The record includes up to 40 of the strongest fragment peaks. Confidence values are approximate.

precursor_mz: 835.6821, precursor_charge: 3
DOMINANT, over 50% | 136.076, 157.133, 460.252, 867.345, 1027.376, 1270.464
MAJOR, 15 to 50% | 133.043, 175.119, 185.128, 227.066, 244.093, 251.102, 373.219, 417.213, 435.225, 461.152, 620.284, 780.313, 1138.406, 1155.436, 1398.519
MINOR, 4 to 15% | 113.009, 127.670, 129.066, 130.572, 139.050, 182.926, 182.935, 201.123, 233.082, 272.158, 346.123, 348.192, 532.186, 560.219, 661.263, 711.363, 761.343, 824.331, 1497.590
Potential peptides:
1) ALYSIDTEDVQDQC(cam)SC(cam)C(cam)SPTR 99%
Molecular formula: C99H157N29O41S3 | Monoisotopic mass: 2504.0254 Da | Error: -0.4 ppm | Share of listed intensity explained: 84%
Fragment matches:
| m/z | ion |
|---|---|
| 133.04 | Imm-C(cam) |
| 136.08 | Imm-Y |
| 157.13 | a2 |
| 175.12 | y1 |
| 185.13 | b2 |
| 201.12 | internal-SI |
| 244.09 | internal-QD |
| 251.10 | internal-YS |
| 346.12 | internal-DTE |
| 348.19 | b3 |
| 373.22 | y3 |
| 417.21 | b4-H2O |
| 435.23 | b4 |
| 460.25 | y4 |
| 461.15 | internal-DTED |
| 532.19 | internal-QDQC(cam) |
| 620.28 | y5 |
| 780.31 | y6 |
| 867.35 | y7 |
| 1027.38 | y8 |
| 1138.41 | y9-NH3 |
| 1155.44 | y9 |
| 1270.46 | y10 |
| 1398.52 | y11 |
| 1497.59 | y12 |

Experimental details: Enzyme: trypsin. The instrument in this experiment was Q Exactive.